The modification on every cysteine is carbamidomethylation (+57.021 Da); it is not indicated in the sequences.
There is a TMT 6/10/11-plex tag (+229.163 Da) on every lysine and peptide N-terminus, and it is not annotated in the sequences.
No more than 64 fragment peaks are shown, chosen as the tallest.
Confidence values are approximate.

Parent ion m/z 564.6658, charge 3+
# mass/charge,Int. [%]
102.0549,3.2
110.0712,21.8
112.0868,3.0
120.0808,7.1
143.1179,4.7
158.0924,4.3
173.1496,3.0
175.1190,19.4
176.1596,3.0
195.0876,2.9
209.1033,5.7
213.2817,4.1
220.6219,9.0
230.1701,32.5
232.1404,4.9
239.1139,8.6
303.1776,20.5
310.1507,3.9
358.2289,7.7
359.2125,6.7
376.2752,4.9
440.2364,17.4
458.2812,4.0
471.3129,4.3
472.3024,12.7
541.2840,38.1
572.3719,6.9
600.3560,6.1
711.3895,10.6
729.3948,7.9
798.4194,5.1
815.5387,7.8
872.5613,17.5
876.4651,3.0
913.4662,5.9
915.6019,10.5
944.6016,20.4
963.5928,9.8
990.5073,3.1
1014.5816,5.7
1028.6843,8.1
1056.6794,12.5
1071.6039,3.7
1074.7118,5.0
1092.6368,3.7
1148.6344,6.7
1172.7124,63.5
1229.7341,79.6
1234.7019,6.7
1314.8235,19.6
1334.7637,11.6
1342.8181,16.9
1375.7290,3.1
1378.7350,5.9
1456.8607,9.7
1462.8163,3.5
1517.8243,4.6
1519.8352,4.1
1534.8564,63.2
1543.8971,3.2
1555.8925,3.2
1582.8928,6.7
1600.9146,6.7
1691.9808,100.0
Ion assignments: 175.1190 is y1 +R; 963.5928 is y6; 1092.6368 is y7 +E; 1334.7637 is y9 +IE; 358.2289 is b1 +Q; 471.3129 is b2 +I; 600.3560 is b3 +E; 729.3948 is b4 +E; 876.4651 is b5 +F; 990.5073 is b6 +N; 158.0924 is y1-NH3; 711.3895 is b4-H2O; 1691.9808 is prec; 102.0549 is immonium E; 112.0868 is immonium R-NH3; 120.0808 is immonium F; 230.1701 is tag ion
Peptide: QIEEFNIGKR (90%)
Mods: only the fixed ones; Formula: C70[13C]8H128N18[15N]2O21; Calculated monoisotopic mass: 1690.9772 Da; Precursor mass error: -1.0 ppm; Bond coverage: 7 of 9; Protein: Small ribosomal subunit protein uS9m (MRPS9, P82933); Position in protein: 77-86; Organism: Homo sapiens; Neutral mass: 1690.976 Da; Order taken from the database: I7-K9

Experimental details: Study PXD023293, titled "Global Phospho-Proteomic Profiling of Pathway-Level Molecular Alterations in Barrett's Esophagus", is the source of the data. Source organism: Homo sapiens. Sample conditions: material: esophageal biopsy; multiplexed: Barrett's esophagus, paired adjacent normal and non-Barrett's control biopsies. Proteins were proteolysed with trypsin. The peptides were measured on Q Exactive HF-X. Note that fragments of known charge are reported as if singly charged.